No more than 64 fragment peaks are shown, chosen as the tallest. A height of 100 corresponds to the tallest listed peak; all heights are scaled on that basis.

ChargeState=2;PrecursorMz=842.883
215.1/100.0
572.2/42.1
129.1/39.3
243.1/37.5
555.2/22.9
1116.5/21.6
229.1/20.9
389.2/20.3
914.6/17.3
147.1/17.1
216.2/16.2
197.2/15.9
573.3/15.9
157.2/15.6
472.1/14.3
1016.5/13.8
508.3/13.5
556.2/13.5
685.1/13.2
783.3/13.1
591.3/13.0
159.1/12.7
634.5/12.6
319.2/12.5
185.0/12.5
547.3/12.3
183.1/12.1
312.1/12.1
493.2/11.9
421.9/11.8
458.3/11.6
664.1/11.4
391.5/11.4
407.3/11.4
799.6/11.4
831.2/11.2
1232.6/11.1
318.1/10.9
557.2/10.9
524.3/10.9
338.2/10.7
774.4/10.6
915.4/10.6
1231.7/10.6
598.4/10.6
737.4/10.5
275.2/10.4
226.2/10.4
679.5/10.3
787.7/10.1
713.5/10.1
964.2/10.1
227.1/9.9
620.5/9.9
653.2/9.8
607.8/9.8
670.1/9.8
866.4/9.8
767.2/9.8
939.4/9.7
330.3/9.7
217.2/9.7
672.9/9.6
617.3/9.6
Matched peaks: y1 147.1 | y3 318.1 | y4 389.2 | y5 556.2 | y6 670.1 | y7 783.3 | y11^2 607.8 | b2 243.1 | b5 572.2 | y1-H2O 129.1 | y5-H3PO4 458.3 | y6-NH3 653.2 | y11-H3PO4 1116.5 | b3-H2O 338.2 | a2 215.1 | b5 13C 573.3
Proposed sequence: EILDTTDNINS(+79.97)AGNK (confident)
Elemental formula: C65H110N19O31P
Calculated monoisotopic mass: 1683.7353 Da
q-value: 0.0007
Precursor neutral mass: 1683.751 Da

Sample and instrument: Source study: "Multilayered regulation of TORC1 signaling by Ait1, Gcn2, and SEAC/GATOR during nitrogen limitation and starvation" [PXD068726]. In terms of species, the sample is from Saccharomyces cerevisiae. Proteins reduced/alkylated (TCEP, iodoacetamide), digested with LysC then trypsin, C18 desalted, phosphopeptides enriched with Ti(IV)-IMAC (flow-through kept for total protein); label-free LC-MS/MS on Orbitrap Fusion Lumos. Proteolysis: trypsin. Mass spectrometer: Orbitrap Fusion Lumos. Fragment masses are of low resolution, good to about 0.5 m/z.